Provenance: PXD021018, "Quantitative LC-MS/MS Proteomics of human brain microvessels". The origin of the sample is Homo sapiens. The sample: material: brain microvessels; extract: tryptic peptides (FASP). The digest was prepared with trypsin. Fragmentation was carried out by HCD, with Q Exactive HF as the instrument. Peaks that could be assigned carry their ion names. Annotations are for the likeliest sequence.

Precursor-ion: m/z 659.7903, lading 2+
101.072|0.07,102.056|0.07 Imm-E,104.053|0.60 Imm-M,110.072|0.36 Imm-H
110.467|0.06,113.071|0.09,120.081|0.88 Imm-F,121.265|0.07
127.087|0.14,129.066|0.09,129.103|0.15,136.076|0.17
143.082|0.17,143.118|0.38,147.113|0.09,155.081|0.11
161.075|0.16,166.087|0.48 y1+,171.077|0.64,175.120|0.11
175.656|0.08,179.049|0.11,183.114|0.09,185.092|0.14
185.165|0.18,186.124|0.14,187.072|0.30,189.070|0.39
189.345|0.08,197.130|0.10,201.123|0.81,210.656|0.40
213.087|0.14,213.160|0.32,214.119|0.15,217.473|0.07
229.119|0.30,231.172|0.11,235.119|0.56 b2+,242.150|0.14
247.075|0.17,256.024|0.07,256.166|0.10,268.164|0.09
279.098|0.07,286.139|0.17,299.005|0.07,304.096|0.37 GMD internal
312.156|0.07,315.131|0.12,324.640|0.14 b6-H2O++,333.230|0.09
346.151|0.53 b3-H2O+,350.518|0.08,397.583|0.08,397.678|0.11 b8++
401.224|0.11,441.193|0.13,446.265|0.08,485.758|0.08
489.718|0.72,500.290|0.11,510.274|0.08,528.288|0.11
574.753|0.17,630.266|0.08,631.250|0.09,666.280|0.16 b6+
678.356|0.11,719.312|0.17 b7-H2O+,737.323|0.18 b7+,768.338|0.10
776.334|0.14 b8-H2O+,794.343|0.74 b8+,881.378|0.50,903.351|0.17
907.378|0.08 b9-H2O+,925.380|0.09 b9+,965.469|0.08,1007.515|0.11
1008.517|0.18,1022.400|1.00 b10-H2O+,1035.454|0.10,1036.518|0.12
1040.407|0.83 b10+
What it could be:
1. HPESNTAGMDIF (confident, 99%)
Modified residues: none
Chemical formula: C56H83N15O20S
Calculated monoisotopic mass: 1317.5660 Da
Mass error: +0.1 ppm
Share of listed intensity explained: 41%
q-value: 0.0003
Source protein: Chloride intracellular channel protein 4 (CLIC4, Q9Y696)
Residues: 111-122
Species: Homo sapiens
Measured neutral mass: 1317.566 Da
Cleavage: one end was not made by the enzyme
Order not fixed by the main ion series: H1-P2, E3-T6